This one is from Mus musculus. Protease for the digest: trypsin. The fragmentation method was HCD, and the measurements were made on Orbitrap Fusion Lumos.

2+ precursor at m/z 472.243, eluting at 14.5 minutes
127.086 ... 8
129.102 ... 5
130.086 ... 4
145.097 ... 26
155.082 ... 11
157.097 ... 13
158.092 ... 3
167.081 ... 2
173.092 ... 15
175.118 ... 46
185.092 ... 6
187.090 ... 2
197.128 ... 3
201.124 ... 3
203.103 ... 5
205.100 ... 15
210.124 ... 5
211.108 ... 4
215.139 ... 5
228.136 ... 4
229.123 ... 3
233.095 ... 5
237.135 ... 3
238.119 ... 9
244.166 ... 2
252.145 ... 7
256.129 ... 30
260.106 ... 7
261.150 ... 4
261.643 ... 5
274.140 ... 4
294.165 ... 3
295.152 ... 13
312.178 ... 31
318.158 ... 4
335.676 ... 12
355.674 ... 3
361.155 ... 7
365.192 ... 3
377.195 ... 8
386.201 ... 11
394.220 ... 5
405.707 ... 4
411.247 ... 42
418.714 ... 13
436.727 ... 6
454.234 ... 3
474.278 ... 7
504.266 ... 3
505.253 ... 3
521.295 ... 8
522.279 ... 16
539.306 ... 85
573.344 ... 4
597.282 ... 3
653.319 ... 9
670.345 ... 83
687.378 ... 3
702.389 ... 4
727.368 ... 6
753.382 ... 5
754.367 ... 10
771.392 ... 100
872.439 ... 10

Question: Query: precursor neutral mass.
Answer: 942.471 Da, where the mass equals 2 times (m/z − 1.00728).

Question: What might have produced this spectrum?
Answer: ATTMQVHR (prob. 0.99)

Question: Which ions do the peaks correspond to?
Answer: 771.39 = y(6); 539.31 = y(4); 670.35 = y(5); 175.12 = y(1); 411.25 = y(3); 312.18 = y(2); 256.13 = b(3)-H2O; 145.10 = a(2); 522.28 = y(4)-NH3; 205.10 = internal-TM-CO; 173.09 = b(2); 295.15 = y(2)-NH3; 335.68 = y(5)²⁺; 155.08 = b(2)-H2O; 386.20 = y(6)²⁺; 872.44 = y(7); 754.37 = y(6)-NH3; 653.32 = y(5)-NH3; 377.20 = y(6)-H2O²⁺; 521.30 = y(4)-H2O; 361.16 = internal-TMQ; 260.11 = internal-MQ; 185.09 = internal-TT-H2O; 436.73 = y(7)²⁺; 203.10 = internal-TT; 261.64 = y(4)-NH3²⁺; 394.22 = y(3)-NH3; 753.38 = y(6)-H2O; 233.10 = internal-TM; 228.14 = internal-QV; 274.14 = b(3); 158.09 = y(1)-NH3; 237.14 = internal-VH; 294.17 = y(2)-H2O; 365.19 = internal-QVH